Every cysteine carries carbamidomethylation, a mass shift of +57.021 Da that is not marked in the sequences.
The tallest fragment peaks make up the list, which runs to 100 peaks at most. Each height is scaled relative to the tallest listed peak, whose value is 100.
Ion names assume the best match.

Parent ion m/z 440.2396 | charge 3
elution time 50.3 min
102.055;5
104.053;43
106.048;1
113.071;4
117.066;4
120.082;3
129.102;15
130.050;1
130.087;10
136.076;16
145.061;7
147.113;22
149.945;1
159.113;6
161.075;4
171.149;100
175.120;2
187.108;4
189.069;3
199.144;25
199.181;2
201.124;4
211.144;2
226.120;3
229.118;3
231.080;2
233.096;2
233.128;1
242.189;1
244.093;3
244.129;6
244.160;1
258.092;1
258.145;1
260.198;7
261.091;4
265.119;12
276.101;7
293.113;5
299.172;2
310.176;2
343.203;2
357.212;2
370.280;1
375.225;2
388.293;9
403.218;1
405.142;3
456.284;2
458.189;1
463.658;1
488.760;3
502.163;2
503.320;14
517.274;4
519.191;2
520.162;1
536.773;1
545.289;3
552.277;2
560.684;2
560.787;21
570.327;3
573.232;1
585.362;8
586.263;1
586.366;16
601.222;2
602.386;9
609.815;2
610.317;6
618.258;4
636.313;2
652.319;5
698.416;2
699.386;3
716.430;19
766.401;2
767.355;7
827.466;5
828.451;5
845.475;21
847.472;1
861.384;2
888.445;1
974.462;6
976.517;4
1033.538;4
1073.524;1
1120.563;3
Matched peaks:
147.113: y1 +K
260.198: y2 +I
388.293: y3 +K
503.320: y4 +D
602.386: y5 +V
716.430: y6 +N
845.475: y7 +E
976.517: y8 +M
488.760: y8^2
1033.538: y9 +G
517.274: y9^2
1120.563: y10 +S
560.787: y10^2
610.317: y11^2 +V
199.144: b2 +VV
343.203: b4 +SG
129.102: y1-18
130.087: y1-17
242.189: y2-18
370.280: y3-18
585.362: y5-17
698.416: y6-18
827.466: y7-18
828.451: y7-17
552.277: y10-17^2
171.149: a2
117.066: int. SG-28
145.061: int. SG
159.113: int. VS-28
161.075: int. GM-28
187.108: int. VS
189.069: int. GM
233.096: int. ME-28
244.093: int. EN
244.129: int. DK
258.092: int. SGM-18
261.091: int. ME
276.101: int. SGM
357.212: int. DKI
405.142: int. SGME
456.284: int. VDKI
458.189: int. ENVD
102.055: imm. E
104.053: imm. M
Putative peptide: VVSGMENVDKIK
Match probability: 0.99
Chemical formula: C56H99N15O19S
Cleavages seen: 11 of 11
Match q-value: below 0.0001
Order not shown by the fragments: none

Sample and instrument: The sample was digested using trypsin. Acquisition: HCD on Orbitrap Exploris 480.